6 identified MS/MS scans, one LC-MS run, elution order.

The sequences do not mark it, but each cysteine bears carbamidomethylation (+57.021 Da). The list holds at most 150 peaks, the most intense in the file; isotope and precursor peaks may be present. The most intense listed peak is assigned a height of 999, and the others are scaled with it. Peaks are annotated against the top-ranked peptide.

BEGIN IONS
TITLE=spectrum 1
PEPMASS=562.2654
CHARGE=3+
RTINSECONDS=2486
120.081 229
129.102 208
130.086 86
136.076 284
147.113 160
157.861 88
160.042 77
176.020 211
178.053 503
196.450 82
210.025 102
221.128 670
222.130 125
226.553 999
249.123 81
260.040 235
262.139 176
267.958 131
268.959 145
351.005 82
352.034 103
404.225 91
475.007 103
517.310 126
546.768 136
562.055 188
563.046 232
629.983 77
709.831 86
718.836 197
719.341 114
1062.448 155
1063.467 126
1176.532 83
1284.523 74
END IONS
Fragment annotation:
| m/z | ion |
|---|---|
| 147.113 | y1 |
| 262.139 | y2 |
| 546.768 | y9++ |
| 718.836 | y13++ |
| 249.123 | b2 |
| 129.102 | y1-H2O |
| 130.086 | y1-NH3 |
| 709.831 | y13-H2O++ |
| 221.128 | a2 |
| 120.081 | immonium F |
| 136.076 | immonium Y |
| 222.130 | a2 iso1 |
| 719.341 | y13++ iso1 |
Peptide call: TFGTADGRPEYDLDK (90%)
Protein: Peptide ABC transporter substrate-binding protein (CBS1_00730, A0ABX5QPV6); Protein positions: 351-365; Measured neutral mass: 1683.774 Da; Order not fixed by the main ion series: T1-F2, G3-D6, G7-L13

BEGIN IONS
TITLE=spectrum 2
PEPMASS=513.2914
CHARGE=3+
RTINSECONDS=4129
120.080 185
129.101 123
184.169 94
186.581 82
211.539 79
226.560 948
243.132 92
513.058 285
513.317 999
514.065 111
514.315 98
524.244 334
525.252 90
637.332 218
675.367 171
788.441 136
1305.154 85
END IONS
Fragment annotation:
| m/z | ion |
|---|---|
| 675.367 | y6 |
| 788.441 | y7 |
| 524.244 | b5 |
| 637.332 | b6 |
| 129.101 | y1-H2O |
| 525.252 | b5 iso1 |
Peptide call: HSEGIIILENVVSK (90%)
Measured neutral mass: 1536.852 Da; Order not fixed by the main ion series: H1-I5, E9-K14

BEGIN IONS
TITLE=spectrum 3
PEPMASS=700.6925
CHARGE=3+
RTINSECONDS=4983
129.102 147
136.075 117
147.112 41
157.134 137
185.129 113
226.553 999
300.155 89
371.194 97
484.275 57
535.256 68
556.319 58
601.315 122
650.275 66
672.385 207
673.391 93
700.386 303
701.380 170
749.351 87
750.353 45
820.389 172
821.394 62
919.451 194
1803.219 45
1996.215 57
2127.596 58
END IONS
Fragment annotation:
| m/z | ion |
|---|---|
| 147.112 | y1 |
| 535.256 | y4 |
| 650.275 | y5 |
| 749.351 | y6 |
| 820.389 | y7 |
| 919.451 | y8 |
| 185.129 | b2 |
| 371.194 | b4 |
| 484.275 | b5 |
| 129.102 | y1-H2O |
| 157.134 | a2 |
| 300.155 | internal IAD |
| 750.353 | y6 iso1 |
| 821.394 | y7 iso1 |
Peptide call: AIADLAIANDNVVAVDCDLK (90%)
Measured neutral mass: 2099.056 Da; Order not fixed by the main ion series: A1-I2, A3-D4, A6-V12, C17-L19

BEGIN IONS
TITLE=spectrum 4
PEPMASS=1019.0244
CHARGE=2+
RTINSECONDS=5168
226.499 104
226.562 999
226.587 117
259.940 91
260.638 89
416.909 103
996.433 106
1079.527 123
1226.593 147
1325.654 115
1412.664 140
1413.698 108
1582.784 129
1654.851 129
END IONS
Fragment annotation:
| m/z | ion |
|---|---|
| 1079.527 | y9 |
| 1226.593 | y10 |
| 1325.654 | y11 |
| 1412.664 | y12 |
| 1582.784 | y14 |
Peptide call: AAIQAGLSVFGENYAQELR (90%)
Measured neutral mass: 2036.034 Da; Order not fixed by the main ion series: A1-A5, G6-L7, G11-R19

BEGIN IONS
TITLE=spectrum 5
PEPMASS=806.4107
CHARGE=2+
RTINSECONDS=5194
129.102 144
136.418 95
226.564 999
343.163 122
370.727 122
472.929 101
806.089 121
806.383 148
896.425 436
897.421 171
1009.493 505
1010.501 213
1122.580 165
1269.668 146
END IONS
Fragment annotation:
| m/z | ion |
|---|---|
| 896.425 | y8 |
| 1009.493 | y9 |
| 1122.580 | y10 |
| 1269.668 | y11 |
| 343.163 | b4 |
| 897.421 | y8 iso1 |
| 1010.501 | y9 iso1 |
Peptide call: AGVDFLLTNTFSGNR (90%)
Measured neutral mass: 1610.807 Da; Order not fixed by the main ion series: A1-D4, T8-R15

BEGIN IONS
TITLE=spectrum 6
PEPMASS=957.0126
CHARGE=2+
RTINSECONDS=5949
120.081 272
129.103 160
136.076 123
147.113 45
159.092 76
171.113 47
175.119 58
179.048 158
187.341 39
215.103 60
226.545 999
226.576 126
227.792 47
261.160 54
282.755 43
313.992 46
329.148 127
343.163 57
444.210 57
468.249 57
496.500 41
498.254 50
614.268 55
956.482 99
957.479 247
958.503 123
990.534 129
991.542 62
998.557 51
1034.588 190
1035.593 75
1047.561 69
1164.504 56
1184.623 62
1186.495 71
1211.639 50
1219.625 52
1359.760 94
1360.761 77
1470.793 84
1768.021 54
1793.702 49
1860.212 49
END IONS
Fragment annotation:
| m/z | ion |
|---|---|
| 147.113 | y1 |
| 468.249 | y4 |
| 1211.639 | y11 |
| 215.103 | b2 |
| 329.148 | b3 |
| 1219.625 | b11 |
| 129.103 | y1-H2O |
| 990.534 | y9-NH3 |
| 1047.561 | y10-NH3 |
| 120.081 | immonium F |
| 136.076 | immonium Y |
| 991.542 | y9-NH3 iso1 |
Peptide call: DVNIFLFGNQALIYTGK (90%)
Measured neutral mass: 1912.011 Da; Order not fixed by the main ion series: D1-V2, I4-L6, F7-A11, Y14-G16

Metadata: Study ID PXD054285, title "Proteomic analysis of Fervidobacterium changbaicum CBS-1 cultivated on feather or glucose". Source species: Fervidobacterium changbaicum. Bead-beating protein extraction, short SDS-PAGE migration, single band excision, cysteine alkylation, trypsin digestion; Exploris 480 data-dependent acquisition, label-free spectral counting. Sample details: strain: CBS-1; genome: CP026721. Enzyme: trypsin. Which instrument? Orbitrap Exploris 480.